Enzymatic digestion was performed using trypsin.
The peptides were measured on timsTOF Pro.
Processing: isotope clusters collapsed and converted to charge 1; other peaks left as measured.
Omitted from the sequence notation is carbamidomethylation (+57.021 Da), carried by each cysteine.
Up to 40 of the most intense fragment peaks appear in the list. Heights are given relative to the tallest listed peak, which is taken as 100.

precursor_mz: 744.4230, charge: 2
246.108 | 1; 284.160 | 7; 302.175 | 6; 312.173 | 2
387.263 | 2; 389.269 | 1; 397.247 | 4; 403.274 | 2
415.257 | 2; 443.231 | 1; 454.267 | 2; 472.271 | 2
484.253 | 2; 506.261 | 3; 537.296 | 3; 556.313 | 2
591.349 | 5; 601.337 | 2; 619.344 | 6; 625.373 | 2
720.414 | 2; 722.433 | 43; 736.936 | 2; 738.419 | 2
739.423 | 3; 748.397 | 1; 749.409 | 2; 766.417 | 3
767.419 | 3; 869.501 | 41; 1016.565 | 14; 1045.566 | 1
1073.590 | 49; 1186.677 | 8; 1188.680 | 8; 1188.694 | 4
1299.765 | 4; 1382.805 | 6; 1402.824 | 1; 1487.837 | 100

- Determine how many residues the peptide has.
  Length: 13 residues.

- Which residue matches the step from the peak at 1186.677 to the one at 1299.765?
  Observed difference: 113.088. Matching residue: leucine or isoleucine (L/I). Residue mass: 113.084.

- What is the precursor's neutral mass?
  From (m/z − 1.00728) × 2 we get 1486.831 Da.

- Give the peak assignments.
  y2: 312.173
y5: 625.373
y6: 722.433
y7: 869.501
y8: 1016.565
y9: 1073.590
y9^2: 537.296
y10: 1186.677
y11: 1299.765
b3: 302.175
b4: 415.257
b5: 472.271
b6: 619.344
b7: 766.417
y12-H2O: 1382.805
b3-H2O: 284.160
b4-H2O: 397.247
b5-H2O: 454.267
b6-H2O: 601.337
b7-H2O: 748.397
b10-H2O: 1045.566
a4: 387.263
a6: 591.349
a7: 738.419
parent: 1487.837

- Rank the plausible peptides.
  {"STLLGFFPSIIHR": "high"}